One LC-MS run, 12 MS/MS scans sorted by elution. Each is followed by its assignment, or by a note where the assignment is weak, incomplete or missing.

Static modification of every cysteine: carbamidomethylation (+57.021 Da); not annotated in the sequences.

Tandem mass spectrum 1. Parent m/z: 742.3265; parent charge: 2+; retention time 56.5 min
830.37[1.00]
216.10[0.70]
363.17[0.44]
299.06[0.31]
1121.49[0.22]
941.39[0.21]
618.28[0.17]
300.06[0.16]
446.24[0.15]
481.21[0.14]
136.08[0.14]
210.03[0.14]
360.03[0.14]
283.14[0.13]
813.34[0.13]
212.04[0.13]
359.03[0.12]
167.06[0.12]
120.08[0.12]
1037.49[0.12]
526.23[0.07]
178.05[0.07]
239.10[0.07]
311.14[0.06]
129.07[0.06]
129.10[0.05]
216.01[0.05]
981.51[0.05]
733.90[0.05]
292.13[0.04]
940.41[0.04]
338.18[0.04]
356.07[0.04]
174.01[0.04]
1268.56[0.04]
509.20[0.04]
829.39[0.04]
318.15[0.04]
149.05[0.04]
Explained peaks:
y4	446.24
y6	618.28
y8	830.37
y10	1121.49
y11	1268.56
b2	216.10
b3	363.17
b4	526.23
y1-H2O	129.10
y8-NH3	813.34
y9-H2O	940.41
y9-NH3	941.39
b4-NH3	509.20
internal FY-CO	283.14
internal YQ	292.13
internal FY	311.14
F immonium	120.08
Y immonium	136.08
Match: TNFYQPDGN[+0.9840]GQNK
ID confidence: near certain
Chemical formula: C63H90N18O24 | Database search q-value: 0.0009 | Order taken from the database: T1-N2, P6-D7, G8-N9, G10-K13

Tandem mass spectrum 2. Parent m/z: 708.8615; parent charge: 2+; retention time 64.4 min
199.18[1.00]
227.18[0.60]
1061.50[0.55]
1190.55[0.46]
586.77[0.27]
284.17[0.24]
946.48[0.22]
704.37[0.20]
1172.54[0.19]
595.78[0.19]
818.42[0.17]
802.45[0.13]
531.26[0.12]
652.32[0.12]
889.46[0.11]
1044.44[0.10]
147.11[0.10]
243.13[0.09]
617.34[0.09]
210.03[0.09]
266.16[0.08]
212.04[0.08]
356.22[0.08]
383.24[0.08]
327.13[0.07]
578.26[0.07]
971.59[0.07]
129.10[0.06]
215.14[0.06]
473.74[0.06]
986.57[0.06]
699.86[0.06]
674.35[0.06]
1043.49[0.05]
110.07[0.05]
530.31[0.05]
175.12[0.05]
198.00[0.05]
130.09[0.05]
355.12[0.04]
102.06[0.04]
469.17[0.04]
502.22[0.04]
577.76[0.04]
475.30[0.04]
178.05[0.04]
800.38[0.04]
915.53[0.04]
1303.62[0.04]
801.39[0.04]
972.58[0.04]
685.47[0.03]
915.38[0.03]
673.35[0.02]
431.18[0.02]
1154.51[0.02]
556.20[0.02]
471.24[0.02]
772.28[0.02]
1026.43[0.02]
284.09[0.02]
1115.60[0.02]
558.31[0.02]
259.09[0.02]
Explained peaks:
y1	147.11
y2	284.17
y3	383.24
y4	530.31
y5	617.34
y6	704.37
y7	818.42
y8	889.46
y9	946.48
y9^2	473.74
y10	1061.50
y10^2	531.26
y11	1190.55
y11^2	595.78
y12	1303.62
y12^2	652.32
b2	227.18
b3	356.22
b4	471.24
b8	800.38
y1-H2O	129.10
y1-NH3	130.09
y2-H2O	266.16
y7-NH3	801.39
y10-H2O	1043.49
y11-H2O	1172.54
y11-H2O^2	586.77
a2	199.18
precursor-H2O^2	699.86
internal LE-CO	215.14
internal LE	243.13
E immonium	102.06
H immonium	110.07
Match: LLEN[+0.9840]GANSSFVHK
ID confidence: near certain
Chemical formula: C62H97N17O21 | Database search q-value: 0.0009 | Order taken from the database: none

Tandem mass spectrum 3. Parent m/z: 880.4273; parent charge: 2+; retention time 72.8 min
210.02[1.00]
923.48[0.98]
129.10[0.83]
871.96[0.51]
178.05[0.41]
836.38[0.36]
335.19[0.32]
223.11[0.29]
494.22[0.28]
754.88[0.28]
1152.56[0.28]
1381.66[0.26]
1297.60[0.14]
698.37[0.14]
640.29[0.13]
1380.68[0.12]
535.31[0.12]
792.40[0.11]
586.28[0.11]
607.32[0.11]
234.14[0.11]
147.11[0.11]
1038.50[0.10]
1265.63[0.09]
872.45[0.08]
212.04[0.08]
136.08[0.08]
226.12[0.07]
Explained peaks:
y1	147.11
y2	234.14
y3	335.19
y5	535.31
y6	698.37
y8	923.48
y9	1038.50
y10	1152.56
y11	1265.63
y12	1380.68
y13^2	754.88
b4	494.22
b7	836.38
y1-H2O	129.10
a2	223.11
internal PQ	226.12
Y immonium	136.08
Match: SYKDLNDPQYSITSK picked at isotope +1
ID confidence: very likely
Chemical formula: C77H119N19O28 | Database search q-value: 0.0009 | Order taken from the database: S1-Y2, P8-Q9, S11-I12

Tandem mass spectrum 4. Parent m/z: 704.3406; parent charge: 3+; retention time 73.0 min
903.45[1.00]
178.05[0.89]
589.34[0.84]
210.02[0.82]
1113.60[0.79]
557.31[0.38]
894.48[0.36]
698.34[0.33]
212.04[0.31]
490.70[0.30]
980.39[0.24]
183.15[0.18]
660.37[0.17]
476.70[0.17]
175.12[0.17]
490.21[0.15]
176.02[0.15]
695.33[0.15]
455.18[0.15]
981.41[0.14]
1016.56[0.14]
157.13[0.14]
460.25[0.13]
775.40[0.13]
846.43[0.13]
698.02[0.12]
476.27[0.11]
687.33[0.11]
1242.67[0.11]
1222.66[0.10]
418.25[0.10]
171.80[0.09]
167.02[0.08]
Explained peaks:
y1	175.12
y4	418.25
y6	660.37
y7	775.40
y8	846.43
y9	903.45
y11	1113.60
y11^2	557.31
b8-NH3^2	455.18
b9-NH3	980.39
b9-H2O^2	490.21
b9-NH3^2	490.70
precursor-H2O^3	698.02
precursor-NH3^3	698.34
Match: QGKEECHGAPLGADEIAATR picked at isotope +1
ID confidence: very likely
Chemical formula: C86H140N28O32S | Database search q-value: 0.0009 | Order taken from the database: Q1-A9, P10-L11, E15-I16, A17-T19

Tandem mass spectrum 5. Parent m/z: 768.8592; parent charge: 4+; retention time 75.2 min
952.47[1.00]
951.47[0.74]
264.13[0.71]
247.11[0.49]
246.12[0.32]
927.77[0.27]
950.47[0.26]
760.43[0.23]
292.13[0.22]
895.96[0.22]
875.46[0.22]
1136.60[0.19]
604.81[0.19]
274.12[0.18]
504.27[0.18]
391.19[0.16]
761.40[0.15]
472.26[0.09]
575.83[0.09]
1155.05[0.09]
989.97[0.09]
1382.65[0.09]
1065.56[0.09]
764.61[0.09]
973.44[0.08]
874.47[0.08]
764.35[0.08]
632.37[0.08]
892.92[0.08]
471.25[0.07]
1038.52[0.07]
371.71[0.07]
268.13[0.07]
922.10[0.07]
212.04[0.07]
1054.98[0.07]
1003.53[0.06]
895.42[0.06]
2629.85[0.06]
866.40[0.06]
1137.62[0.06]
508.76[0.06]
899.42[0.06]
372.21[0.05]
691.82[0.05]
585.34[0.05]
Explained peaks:
y3	391.19
y4	504.27
y5	632.37
y6	760.43
y7	875.46
y8	1038.52
y12	1382.65
y12^2	691.82
y16^2	892.92
y18^2	989.97
y25^3	895.42
y26^3	927.77
b2	292.13
b8	866.40
y6-H2O^2	371.71
y6-NH3^2	372.21
b2-H2O	274.12
b19-H2O^2	973.44
a2	264.13
precursor-H2O^4	764.35
precursor-NH3^4	764.61
Match: QYPSTSTTVEGHTDSVGTDAYN[+0.9840]QKLSER
ID confidence: very likely
Chemical formula: C128H198N36O52 | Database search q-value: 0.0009 | Order taken from the database: Q1-Y2, S4-T8, V9-E10, G11-H12, T13-V16, G17-A20, S26-R28

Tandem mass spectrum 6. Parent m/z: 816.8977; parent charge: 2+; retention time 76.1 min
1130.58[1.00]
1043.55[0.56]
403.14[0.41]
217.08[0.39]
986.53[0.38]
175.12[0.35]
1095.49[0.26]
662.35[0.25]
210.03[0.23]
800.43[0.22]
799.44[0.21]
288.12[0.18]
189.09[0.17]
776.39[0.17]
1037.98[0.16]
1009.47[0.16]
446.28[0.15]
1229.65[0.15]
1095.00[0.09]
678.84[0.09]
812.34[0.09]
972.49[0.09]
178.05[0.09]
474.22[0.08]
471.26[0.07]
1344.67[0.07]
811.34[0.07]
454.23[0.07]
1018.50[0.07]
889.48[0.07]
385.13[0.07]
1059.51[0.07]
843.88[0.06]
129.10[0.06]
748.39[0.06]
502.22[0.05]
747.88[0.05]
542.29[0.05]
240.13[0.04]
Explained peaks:
y1	175.12
y4	446.28
y6	662.35
y7	776.39
y8	889.48
y9	986.53
y10	1043.55
y11	1130.58
y12	1229.65
y13	1344.67
b2	217.08
b3	288.12
b4	403.14
b5	502.22
b4-H2O	385.13
a2	189.09
a5	474.22
Match: SEADVSGPLNSEGTLR picked at isotope +1
ID confidence: near certain
Chemical formula: C66H110N20O28 | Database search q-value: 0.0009 | Order taken from the database: S1-E2, S11-E12, G13-L15

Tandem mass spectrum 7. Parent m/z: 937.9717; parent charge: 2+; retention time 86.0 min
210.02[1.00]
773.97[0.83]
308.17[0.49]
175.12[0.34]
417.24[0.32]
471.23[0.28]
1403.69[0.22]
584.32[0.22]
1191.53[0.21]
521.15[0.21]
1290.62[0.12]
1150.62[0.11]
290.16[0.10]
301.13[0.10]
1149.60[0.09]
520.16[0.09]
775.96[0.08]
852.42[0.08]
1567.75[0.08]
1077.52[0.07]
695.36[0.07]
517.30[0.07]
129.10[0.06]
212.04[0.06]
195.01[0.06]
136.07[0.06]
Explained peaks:
y4	517.30
y9	1077.52
y10	1191.53
y11	1290.62
y12	1403.69
y14^2	852.42
b3	308.17
b4	471.23
b5	584.32
y1-H2O	129.10
b3-H2O	290.16
Y immonium	136.07
Match: GLHYLVNNTETDEQLK picked at isotope +1
ID confidence: very likely
Chemical formula: C81H128N22O29 | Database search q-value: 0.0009 | Order taken from the database: G1-L2, N8-D12, E13-K16

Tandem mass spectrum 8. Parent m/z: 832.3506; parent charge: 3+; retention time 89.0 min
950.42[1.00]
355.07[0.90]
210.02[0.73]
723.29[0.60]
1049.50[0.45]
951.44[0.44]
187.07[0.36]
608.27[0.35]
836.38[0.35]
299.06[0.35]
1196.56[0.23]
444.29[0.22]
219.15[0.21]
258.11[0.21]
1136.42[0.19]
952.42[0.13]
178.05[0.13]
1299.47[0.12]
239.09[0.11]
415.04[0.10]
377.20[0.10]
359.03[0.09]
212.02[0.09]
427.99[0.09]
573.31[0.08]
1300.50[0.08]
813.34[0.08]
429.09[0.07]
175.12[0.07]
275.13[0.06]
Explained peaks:
y3	377.20
y5	608.27
y6	723.29
y7	836.38
y8	950.42
y10	1196.56
b2	187.07
b3	258.11
b12	1299.47
Match: DAACSESKDN[+0.9840]GYFVNLDCATEK
ID confidence: very likely
Chemical formula: C102H155N27O42S2 | Order taken from the database: D1-A2, C4-Y12, F13-V14, C18-A19, T20-K22

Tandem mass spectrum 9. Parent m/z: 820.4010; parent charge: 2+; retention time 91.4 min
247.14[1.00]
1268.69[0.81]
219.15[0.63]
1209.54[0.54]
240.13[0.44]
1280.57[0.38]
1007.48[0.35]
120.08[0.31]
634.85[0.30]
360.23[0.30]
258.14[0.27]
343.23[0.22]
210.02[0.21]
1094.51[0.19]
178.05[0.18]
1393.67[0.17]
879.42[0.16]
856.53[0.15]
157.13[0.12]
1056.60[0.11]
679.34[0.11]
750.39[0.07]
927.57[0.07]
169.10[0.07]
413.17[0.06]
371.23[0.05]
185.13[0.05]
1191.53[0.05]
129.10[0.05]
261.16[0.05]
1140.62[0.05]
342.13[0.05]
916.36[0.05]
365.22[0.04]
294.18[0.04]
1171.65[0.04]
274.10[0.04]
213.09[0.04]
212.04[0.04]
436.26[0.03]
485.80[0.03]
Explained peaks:
y2	294.18
y3	365.22
y4	436.26
y6	679.34
y7	750.39
y8	879.42
y10	1007.48
y11	1094.51
y12	1209.54
y13	1280.57
y14	1393.67
b2	247.14
b3	360.23
y1-H2O	129.10
y12-H2O	1191.53
a2	219.15
internal LA-CO	157.13
internal LA	185.13
internal FL	261.16
F immonium	120.08
Match: VFLAN[+0.9840]SGAEANEAAFK
ID confidence: near certain
Chemical formula: C73H110N18O25 | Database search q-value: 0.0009 | Order taken from the database: V1-F2, G7-A8, N11-E12, F15-K16

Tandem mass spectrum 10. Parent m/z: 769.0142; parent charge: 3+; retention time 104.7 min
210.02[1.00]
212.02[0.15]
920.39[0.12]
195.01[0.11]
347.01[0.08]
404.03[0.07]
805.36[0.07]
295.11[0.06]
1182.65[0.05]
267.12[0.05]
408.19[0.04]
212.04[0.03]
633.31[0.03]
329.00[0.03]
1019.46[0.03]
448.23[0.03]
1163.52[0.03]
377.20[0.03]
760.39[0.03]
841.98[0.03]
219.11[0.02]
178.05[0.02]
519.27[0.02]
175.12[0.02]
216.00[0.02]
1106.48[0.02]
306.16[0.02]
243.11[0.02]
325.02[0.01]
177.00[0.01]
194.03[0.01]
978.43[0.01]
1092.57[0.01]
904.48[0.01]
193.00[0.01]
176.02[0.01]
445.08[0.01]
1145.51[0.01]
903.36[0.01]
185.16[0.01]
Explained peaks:
y1	175.12
y2	306.16
y3	377.20
y4	448.23
y5	519.27
y6	633.31
y8	805.36
y9	920.39
y10	1019.46
y11	1106.48
y12	1163.52
y9-NH3	903.36
y12-H2O	1145.51
Match: YM[+15.9949]LVDGQGNFGSVDGDNAAAMR picked at isotope +1
ID confidence: very likely
Chemical formula: C95H146N28O35S2 | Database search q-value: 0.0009 | Order taken from the database: Y1-F10, G15-D16

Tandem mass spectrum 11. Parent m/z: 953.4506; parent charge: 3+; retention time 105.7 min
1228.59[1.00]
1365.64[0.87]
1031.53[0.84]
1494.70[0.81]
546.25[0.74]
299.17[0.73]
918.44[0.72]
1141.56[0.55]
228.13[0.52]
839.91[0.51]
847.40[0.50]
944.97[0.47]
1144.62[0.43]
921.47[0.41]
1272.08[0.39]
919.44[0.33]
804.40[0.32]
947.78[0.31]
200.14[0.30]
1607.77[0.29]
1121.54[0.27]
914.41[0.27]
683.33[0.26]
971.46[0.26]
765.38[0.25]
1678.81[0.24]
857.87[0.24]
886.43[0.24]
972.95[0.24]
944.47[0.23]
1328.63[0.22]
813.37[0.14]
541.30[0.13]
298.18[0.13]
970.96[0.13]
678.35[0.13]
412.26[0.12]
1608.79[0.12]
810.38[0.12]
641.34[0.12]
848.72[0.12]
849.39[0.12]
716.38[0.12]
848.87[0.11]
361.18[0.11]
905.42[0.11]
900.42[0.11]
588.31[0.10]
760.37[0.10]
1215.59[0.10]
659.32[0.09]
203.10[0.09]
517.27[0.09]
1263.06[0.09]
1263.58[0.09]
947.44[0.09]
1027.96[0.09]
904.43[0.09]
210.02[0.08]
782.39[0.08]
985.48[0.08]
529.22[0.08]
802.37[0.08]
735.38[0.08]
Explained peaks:
y4	546.25
y5	659.32
y6	760.37
y7	847.40
y8	918.44
y9	1031.53
y10	1144.62
y11^2	641.34
y20^2	1121.54
y23^2	1272.08
y24^2	1328.63
b2	203.10
b16^2	857.87
b17^2	914.41
b18^2	970.96
y4-NH3	529.22
y18-NH3^2	1027.96
b3-H2O	298.18
b16-H2O^2	848.87
precursor-H2O^3	947.44
precursor-NH3^3	947.78
internal GLQ	299.17
b18^2 iso1	971.46
Match: TTLN[+0.9840]GEGLQHEDGHSHLLASTIPNCR
ID confidence: toss-up

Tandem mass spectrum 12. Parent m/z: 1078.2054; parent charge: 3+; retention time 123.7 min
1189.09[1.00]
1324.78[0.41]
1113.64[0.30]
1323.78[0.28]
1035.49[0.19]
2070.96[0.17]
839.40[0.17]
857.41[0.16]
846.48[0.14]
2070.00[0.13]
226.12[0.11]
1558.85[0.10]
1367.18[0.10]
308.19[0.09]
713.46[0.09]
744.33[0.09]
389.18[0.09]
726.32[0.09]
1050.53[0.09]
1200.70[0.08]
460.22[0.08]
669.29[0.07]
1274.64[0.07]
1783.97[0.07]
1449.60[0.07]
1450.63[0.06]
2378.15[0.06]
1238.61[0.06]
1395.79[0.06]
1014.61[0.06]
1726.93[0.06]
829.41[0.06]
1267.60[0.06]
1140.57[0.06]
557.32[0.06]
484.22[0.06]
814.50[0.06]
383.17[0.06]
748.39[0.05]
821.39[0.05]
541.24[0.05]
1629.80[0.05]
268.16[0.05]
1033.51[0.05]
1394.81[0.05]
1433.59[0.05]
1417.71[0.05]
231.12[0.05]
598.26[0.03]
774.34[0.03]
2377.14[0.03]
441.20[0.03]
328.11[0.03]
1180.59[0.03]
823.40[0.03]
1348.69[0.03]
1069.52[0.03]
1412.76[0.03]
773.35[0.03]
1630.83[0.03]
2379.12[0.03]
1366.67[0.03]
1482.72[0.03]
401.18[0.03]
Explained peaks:
y7	846.48
y10	1113.64
y10^2	557.32
y12	1323.78
y13	1394.81
b14	1449.60
y12 iso1	1324.78
Match: MGNAMTAPTPYDAQPQYAPIPGLPLVSQFR picked at isotope +1
ID confidence: toss-up
Other possibilities: MGNAMTAPTPYDAQPQ[+0.9840]YAPIPGLPLVSQFR, long shot

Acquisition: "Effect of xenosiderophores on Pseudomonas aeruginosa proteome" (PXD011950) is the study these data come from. The sample under study is from Pseudomonas aeruginosa PAO1. Recorded for this sample: strain: PAO1; material: cell lysate; medium: iron-starvation medium. Protease used: trypsin. Spectra from Q Exactive.